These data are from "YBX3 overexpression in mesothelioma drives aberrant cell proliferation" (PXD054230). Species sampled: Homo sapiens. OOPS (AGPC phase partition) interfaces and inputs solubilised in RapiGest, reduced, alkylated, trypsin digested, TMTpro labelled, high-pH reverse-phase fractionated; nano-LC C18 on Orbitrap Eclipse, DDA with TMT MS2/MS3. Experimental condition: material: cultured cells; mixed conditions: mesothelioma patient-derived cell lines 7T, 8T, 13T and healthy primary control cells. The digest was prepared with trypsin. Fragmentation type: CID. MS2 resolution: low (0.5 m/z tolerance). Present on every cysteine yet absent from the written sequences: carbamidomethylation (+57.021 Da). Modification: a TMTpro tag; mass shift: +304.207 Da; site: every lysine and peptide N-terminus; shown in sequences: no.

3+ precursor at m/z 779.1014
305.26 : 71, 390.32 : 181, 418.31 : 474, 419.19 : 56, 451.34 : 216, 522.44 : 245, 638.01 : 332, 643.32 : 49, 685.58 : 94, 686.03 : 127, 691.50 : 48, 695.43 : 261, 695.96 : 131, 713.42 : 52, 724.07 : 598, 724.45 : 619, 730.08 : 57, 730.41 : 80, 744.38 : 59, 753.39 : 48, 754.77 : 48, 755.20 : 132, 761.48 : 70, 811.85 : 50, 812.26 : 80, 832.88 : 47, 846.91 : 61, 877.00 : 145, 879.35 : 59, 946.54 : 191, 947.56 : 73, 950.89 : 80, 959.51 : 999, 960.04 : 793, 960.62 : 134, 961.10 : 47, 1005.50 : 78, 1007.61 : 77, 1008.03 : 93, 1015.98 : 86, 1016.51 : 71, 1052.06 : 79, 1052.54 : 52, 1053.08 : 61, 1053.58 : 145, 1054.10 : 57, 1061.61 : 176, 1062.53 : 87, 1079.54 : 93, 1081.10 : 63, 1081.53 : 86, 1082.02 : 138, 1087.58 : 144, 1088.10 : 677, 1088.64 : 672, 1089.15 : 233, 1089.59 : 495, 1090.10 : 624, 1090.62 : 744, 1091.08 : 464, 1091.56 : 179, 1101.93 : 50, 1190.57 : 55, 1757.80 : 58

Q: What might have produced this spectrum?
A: LPQTSDDEKKDF
Assignment confidence: 99%
Alternative assignments: none found

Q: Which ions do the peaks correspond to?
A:
* 390.32 = a_1
* 418.31 = b_1
* 419.19 = b_1 isotope
* 522.44 = b_7-H2O++
* 638.01 = y_5++
* 643.32 = b_3
* 686.03 = b_10+++
* 695.43 = y_6++ or y_3-H2O
* 713.42 = y_3
* 724.45 = b_11+++
* 744.38 = b_4
* 753.39 = y_7++
* 812.26 = b_9++
* 846.91 = y_9++
* 946.54 = b_6
* 947.56 = b_6 isotope
* 950.89 = y_11-H2O++ or y_11-NH3++
* 959.51 = y_11++
* 1061.61 = b_7
* 1062.53 = b_7 isotope
* 1190.57 = b_8

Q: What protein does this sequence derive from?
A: SRA stem-loop-interacting RNA-binding protein, mitochondrial (SLIRP, Q9GZT3), residues 98 to 109.

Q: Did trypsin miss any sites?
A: The number of missed sites is 2: after K9 and K10.

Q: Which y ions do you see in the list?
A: y3, y5, y7, y9 and y11.

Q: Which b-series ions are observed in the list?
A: b1, b3, b4, b6, b7, b8, b9, b10 and b11.